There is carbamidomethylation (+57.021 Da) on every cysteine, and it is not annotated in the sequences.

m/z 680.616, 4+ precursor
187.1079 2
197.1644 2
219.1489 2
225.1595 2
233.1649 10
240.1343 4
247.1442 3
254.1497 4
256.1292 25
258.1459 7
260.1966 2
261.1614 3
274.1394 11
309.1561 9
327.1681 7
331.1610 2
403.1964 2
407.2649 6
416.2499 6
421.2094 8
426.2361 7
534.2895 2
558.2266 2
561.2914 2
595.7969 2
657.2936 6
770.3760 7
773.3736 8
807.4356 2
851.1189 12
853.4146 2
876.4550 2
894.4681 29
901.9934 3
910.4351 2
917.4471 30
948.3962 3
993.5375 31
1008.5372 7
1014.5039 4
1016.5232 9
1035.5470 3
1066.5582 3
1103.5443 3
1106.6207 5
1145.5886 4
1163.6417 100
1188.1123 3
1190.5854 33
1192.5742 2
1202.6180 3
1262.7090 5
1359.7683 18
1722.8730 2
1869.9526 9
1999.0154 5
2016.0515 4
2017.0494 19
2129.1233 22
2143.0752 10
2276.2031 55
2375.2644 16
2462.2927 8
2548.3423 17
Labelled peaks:
y2+ +IK	260.20
y3+ +F	407.26
y6+ +ERD	807.44
y7+ +S	894.47
y8+ +V	993.54
y9+ +I	1106.62
y10+ +G	1163.64
y11+ +V	1262.71
y12+ +P	1359.77
y18+	2016.05
y18++	1008.54
y19+ +I	2129.12
y20+ +F	2276.20
y21+ +V	2375.26
y22+ +S	2462.29
b3+ +GIS	258.15
y7-H2O+	876.46
y18-NH3+	1999.02
b3-H2O+	240.13
b4-H2O+	327.17
b5-H2O+	426.24
int SV	187.11
int VF-CO	219.15
int FI-CO	233.16
int VF	247.14
int PVG	254.15
int SSV-H2O	256.13
int FI	261.16
int SSV	274.14
int SSVF	421.21
Best candidate: GISSVFIVDRDGNPVGIVSERDFIK (99%)
Elemental formula: C121H195N33O38
Explained intensity: 64%
Protein match: Putative signal transduction protein with CBS domains (NVIE_006340, A0A060HDR3)
Taxon: Nitrososphaera viennensis
Precursor neutral mass: 2718.435 Da
Residues the ladder does not order: G1-S3, V8-N13, E20-D22, I24-K25

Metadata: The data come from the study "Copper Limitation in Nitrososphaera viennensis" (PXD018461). Derived from Nitrososphaera viennensis EN76. Sample conditions: strain: EN76; material: cells; treatment: copper limitation (TETA chelator); time: 13 days; extract: TRIzol protein extract. For digestion, trypsin was used. The instrument used was Q Exactive Plus. The software merged each recognised isotope cluster into one peak at charge 1.